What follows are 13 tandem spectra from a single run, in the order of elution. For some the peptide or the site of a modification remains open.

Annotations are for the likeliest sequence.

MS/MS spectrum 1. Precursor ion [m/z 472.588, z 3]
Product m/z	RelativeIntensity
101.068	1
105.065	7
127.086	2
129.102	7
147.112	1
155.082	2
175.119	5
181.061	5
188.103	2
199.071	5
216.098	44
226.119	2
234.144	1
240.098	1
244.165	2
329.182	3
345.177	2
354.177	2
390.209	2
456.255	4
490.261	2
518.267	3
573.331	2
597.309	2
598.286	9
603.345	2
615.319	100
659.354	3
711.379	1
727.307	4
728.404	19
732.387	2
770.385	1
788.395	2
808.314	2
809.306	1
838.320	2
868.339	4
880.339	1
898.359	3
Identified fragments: y1 +K (147.11) | y2 +S (234.14) | y4 +QQ (490.26) | y5 +I (603.35) | y6 +E (732.39) | y1-H2O (129.10) | y3-NH3 (345.18)
Assignment: KVE(me)QGQEIQQSK
Est. probability: 30%
Not ruled out: none of these 70%

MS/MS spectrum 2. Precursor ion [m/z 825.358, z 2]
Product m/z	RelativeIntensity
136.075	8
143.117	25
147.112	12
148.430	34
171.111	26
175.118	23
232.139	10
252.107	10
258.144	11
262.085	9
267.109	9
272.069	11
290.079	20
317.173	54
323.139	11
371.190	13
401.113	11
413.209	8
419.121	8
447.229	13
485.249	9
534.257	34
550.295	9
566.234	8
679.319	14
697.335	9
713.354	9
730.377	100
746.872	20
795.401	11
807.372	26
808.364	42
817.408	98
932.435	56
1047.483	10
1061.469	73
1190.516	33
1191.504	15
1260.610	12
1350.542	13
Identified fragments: y1 +R (175.12) | y2 +G (232.14) | y4 +SQ (447.23) | y7 +P(ox)IG (730.38) | y8 +S (817.41) | y9 +D (932.44) | y10 +E (1061.47) | y11 +E (1190.52) | y12 +C(cam) (1350.54) | b2 +GL (171.11) | y7-NH3 (713.35) | a2 (143.12) | internal IGS (258.14) | internal EC(cam)-CO (262.09) | internal EC(cam)-H2O (272.07) | internal EC(cam) (290.08) | internal SP(ox)IG (371.19) | internal EC(cam)E (419.12)
Assignment: GLEC(cam)EEDSP(ox)IGSQGR
Est. probability: 70%
Not ruled out: none of these 30%

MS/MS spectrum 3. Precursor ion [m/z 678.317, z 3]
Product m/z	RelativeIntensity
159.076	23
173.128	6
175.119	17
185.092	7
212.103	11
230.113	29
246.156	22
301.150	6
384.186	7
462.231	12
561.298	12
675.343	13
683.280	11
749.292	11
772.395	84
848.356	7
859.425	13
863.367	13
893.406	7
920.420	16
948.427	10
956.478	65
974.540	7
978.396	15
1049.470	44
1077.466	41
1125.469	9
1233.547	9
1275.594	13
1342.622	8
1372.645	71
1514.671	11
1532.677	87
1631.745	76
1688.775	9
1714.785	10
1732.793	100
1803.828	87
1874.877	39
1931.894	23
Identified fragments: y1 +R (175.12) | y2 +A (246.16) | y4 +SE (462.23) | y5 +V (561.30) | y6 +N (675.34) | y7 +P (772.40) | y8 +S (859.43) | y9 +P (956.48) | y12 +PAE(na) (1275.59) | y13 +P (1372.65) | y14 +C(cam) (1532.68) | y15 +V (1631.75) | y16 +T (1732.79) | y17 +A (1803.83) | y18 +A (1874.88) | y19 +G (1931.89) | b2 +TG (159.08) | b3 +A (230.11) | b4 +A (301.15) | b11 (1077.47) | y14-H2O (1514.67) | y16-H2O (1714.79) | y17-H2O^2 (893.41) | b3-H2O (212.10) | b5-H2O (384.19) | a11 (1049.47) | internal PS (185.09)
Assignment: TGAATVC(cam)PPAEPSPNVSEAR + a sodium ion in place of a proton (+21.982 Da) (site open)
Est. probability: 90%

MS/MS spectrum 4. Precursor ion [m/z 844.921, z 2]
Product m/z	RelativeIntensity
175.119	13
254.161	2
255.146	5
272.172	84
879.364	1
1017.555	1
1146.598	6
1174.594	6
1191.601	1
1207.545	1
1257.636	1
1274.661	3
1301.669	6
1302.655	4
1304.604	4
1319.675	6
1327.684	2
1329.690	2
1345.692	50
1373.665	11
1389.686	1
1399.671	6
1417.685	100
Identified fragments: y1 +R (175.12) | y2 +P (272.17) | b10 (1174.59) | b11 +Q (1302.66) | b12 +D (1417.69) | y2-H2O (254.16) | y2-NH3 (255.15) | b12-H2O (1399.67) | a10 (1146.60) | a11 (1274.66) | a12 (1389.69)
Assignment: IPVQTHFTVEQDPR + a sodium ion in place of a proton (+21.982 Da) (site open)
Est. probability: 40%
Not ruled out: none of these 60%

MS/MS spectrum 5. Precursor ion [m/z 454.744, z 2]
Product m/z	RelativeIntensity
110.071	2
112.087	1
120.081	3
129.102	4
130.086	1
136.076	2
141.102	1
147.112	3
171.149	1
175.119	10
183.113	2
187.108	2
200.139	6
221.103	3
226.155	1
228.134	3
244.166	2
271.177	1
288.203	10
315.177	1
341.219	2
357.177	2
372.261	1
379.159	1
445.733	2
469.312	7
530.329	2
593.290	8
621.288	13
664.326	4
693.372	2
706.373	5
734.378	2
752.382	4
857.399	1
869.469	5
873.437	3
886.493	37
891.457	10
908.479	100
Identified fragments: y1 +R (175.12) | y2 +L (288.20) | y4 +LE (530.33) | b2 +NL (228.13) | b3 +E(na) (379.16) | b5 +LE (621.29) | b6 +L (734.38) | y2-NH3 (271.18) | y5-NH3 (664.33) | a2 (200.14) | a5 (593.29) | a6 (706.37) | prec (908.48) | imm(R-NH3) (112.09)
Assignment: NLELELR with a sodium ion in place of a proton (+21.982 Da); the site is not settled
Est. probability: 90%

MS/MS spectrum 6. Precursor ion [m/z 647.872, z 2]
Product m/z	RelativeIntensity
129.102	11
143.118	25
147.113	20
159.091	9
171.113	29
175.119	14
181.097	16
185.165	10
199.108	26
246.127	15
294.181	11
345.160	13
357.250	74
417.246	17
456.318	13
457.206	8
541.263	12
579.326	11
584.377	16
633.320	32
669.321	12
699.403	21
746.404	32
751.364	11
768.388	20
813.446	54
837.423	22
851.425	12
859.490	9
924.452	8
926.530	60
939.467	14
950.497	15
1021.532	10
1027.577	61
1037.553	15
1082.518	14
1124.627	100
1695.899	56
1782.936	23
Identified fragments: y1 +K (147.11) | y3 +PI (357.25) | y4 +V (456.32) | y5 +Q (584.38) | y6 +N(deam) (699.40) | y7 +N (813.45) | y8 +L (926.53) | y9 +T (1027.58) | y10 +P (1124.63) | b2 +AV (171.11) | y1-H2O (129.10) | a2 (143.12) | internal PT-H2O (181.10) | internal PT (199.11) | internal NN(deam)QV (457.21) | internal PTLNN(deam) (541.26) | internal PTLNN(deam)Q (669.32)
Assignment: AVPTLNN(deam)QVPIK
Est. probability: 95%
Mods: deamidation on N7
Order not shown by the fragments: A1-V2, P10-I11

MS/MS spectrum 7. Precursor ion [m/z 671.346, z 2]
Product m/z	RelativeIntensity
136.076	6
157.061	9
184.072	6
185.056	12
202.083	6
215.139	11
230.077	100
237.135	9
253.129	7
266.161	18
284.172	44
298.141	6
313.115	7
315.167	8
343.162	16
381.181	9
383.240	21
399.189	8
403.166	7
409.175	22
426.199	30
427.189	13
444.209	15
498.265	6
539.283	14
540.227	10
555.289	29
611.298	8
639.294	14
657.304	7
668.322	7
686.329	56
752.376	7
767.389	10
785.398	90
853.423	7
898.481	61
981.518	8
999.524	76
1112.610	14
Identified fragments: y2 +HK (284.17) | y3 +V (383.24) | y4 +D (498.27) | y5 +G (555.29) | y6 +M (686.33) | y7 +V (785.40) | y8 +I (898.48) | y9 +T (999.52) | y10 +L (1112.61) | b2 +NN(deam) (230.08) | b3 +L (343.16) | b4 +T (444.21) | y2-H2O (266.16) | y6-H2O (668.32) | y7-H2O (767.39) | y9-H2O (981.52) | b4-H2O (426.20) | b5-H2O (539.28) | a2 (202.08) | a3 (315.17) | internal LT (215.14) | internal VH (237.14) | internal VMGD (403.17)
Assignment: NN(deam)LTIVMGDVHK
Est. probability: 50%
Not ruled out: N(deam)NLTIVMGDVHK 45%

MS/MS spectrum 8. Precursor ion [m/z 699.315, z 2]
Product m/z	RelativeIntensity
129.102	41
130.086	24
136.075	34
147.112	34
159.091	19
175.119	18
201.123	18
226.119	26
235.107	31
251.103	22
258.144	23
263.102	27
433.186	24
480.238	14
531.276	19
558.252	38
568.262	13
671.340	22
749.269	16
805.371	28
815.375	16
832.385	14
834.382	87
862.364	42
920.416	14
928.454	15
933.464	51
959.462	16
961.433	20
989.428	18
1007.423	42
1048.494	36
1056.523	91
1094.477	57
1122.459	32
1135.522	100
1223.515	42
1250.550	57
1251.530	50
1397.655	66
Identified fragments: y1 +K (147.11) | y8 (1048.49) | y9 +S (1135.52) | y9^2 (568.26) | y10 +D (1250.55) | b2 +FD (263.10) | b6 (749.27) | b7 +L (862.36) | b9 +PY (1122.46) | b10 +E (1251.53) | y1-H2O (129.10) | y1-NH3 (130.09) | y2-H2O (258.14) | a2 (235.11) | a9 (1094.48) | a10 (1223.52) | imm(Y) (136.08)
Assignment: FDSDVYLPYEK with a sodium ion in place of a proton (+21.982 Da); the site is not settled
Est. probability: 90%

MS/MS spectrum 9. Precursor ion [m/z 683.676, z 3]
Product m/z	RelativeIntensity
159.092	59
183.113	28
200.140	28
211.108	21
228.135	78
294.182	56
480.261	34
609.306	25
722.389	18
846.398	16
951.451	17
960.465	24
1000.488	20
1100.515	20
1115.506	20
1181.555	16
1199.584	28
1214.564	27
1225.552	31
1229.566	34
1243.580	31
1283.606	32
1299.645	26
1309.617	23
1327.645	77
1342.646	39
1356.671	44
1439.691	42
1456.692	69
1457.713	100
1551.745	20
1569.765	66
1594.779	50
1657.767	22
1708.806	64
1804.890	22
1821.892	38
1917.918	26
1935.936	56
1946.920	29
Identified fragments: y2 +FK (294.18) | y3 +W (480.26) | y4 +E (609.31) | y5 +I (722.39) | y9 (1243.58) | y10 +L (1356.67) | y11 +T (1457.71) | y12 +H (1594.78) | y13 +N (1708.81) | y14 +L (1821.89) | y15 +N (1935.94) | b2 +IN (228.14) | b10 (1199.58) | b11 +Q (1327.65) | b13 +IE (1569.77) | y9-H2O (1225.55) | y11-H2O (1439.69) | y13-NH3^2 (846.40) | y14-NH3 (1804.89) | y15-H2O (1917.92) | b2-NH3 (211.11) | b11-H2O (1309.62) | b13-H2O (1551.75) | a2 (200.14) | a11 (1299.65) | imm(W) (159.09)
Assignment: INLNHTLNEQQIEWFK and a sodium ion in place of a proton (+21.982 Da), position not fixed by the fragments
Est. probability: 90%

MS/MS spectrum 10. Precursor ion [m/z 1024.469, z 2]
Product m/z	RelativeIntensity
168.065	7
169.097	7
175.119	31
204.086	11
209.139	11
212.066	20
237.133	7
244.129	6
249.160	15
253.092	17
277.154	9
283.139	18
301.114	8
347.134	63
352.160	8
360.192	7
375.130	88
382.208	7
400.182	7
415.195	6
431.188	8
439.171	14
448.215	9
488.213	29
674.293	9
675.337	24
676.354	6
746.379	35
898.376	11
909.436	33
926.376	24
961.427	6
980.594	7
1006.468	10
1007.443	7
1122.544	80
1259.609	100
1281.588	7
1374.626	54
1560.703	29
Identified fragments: y1 +R (175.12) | y4 +TGD (448.22) | y7 +GAV (675.34) | y8 +A (746.38) | y9 +Y (909.44) | y11 +VN (1122.54) | y12 +H (1259.61) | y13 +D (1374.63) | y14 +W (1560.70) | b2 +ND(-h2o) (212.07) | b3 +Y (375.13) | b4 +I (488.21) | b5 +W (674.29) | b7 +DH (926.38) | y4-NH3 (431.19) | y10-NH3 (1006.47) | b8-H2O (1007.44) | a3 (347.13) | a7 (898.38) | internal HV-CO (209.14) | internal HV (237.13) | internal YI-CO (249.16) | internal DH (253.09) | internal YI (277.15) | internal DHV (352.16) | internal IWD (415.20) | internal WDH (439.17)
Assignment: ND(-h2o)YIWDHVNYAGAVTGDR
Est. probability: 90%
Mods: dehydration on D2
Order not shown by the fragments: N1-D2, V8-N9, G12-V14, T15-D17

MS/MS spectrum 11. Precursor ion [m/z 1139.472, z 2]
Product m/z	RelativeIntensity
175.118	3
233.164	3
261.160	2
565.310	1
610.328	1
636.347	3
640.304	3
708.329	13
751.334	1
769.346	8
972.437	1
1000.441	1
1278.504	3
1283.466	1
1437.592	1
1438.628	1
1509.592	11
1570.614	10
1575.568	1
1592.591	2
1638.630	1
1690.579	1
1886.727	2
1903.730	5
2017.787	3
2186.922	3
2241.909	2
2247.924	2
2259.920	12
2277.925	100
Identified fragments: y1 +R (175.12) | y6 (640.30) | y7 +E (769.35) | y11 (1278.50) | y13 +YE (1570.61) | y16 +PVD(na) (1903.73) | y17 +N (2017.79) | b2 +FI (261.16) | b6 (708.33) | b8 +YE (1000.44) | b12 (1509.59) | b13 +E (1638.63) | y7-H2O (751.33) | y14-NH3 (1690.58) | y16-NH3 (1886.73) | a2 (233.16) | a8 (972.44) | prec (2277.93)
Assignment: FINPVDYEFC(cam)SDESSGSFR plus a sodium ion in place of a proton (+21.982 Da), site not determined
Est. probability: 40%
Not ruled out: none of these 60%

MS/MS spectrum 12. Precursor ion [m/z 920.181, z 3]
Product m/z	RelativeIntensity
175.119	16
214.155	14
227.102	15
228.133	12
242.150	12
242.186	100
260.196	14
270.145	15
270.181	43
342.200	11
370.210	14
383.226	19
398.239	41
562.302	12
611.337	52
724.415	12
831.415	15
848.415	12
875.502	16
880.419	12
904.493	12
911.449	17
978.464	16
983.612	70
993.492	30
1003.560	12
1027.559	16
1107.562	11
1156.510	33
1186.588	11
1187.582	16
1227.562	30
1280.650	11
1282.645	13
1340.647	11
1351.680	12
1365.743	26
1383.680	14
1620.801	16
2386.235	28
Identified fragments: y2 +IK (260.20) | y9 (983.61) | b2 +(cam)-IV (270.18) | b3 +Q (398.24) | b7 (904.49) | b8 +V (1003.56) | b10 +NY (1280.65) | b21 (2386.24) | a2 (242.19) | internal PTA (270.15) | internal LID (342.20) | internal QLQ (370.21) | internal PTAL (383.23) | internal PTALID (611.34)
Assignment: (cam)-IVQLQQHVNYLSASHPTALIDLIK
Est. probability: 40%
Not ruled out: none of these 60%

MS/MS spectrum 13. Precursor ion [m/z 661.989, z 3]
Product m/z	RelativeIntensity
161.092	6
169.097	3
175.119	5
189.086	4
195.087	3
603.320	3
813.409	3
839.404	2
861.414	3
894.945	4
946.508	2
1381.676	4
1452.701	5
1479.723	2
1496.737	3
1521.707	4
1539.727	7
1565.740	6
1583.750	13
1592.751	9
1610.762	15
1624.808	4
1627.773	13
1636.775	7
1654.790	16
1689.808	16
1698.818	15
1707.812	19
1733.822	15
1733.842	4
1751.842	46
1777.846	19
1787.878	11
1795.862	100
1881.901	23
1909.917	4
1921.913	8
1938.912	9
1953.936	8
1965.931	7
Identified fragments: y1 +R (175.12) | y5 (603.32) | y13 (1496.74) | y14 +M (1627.77) | y15 +A (1698.82) | y16 +P (1795.86) | b2 +TS (189.09) | y13-NH3 (1479.72) | y16-H2O (1777.85) | a2 (161.09) | internal PA (169.10)
Assignment: TSPAMAILQSLTETQQAR with a calcium ion in place of two protons (+37.947 Da) (unlocalised)
Est. probability: 30%
Not ruled out: none of these 70%

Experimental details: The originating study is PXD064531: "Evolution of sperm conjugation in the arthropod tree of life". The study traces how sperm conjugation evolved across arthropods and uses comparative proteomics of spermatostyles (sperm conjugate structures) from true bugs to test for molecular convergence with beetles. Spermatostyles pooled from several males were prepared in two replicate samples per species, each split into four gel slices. Sample details: organism: Cuerna striata; material: spermatostyles (pooled from several males); extract: SDS-PAGE gel slice, in-gel tryptic digest; fraction: gel slice 2. Digested with trypsin. Which instrument? Orbitrap Fusion Lumos.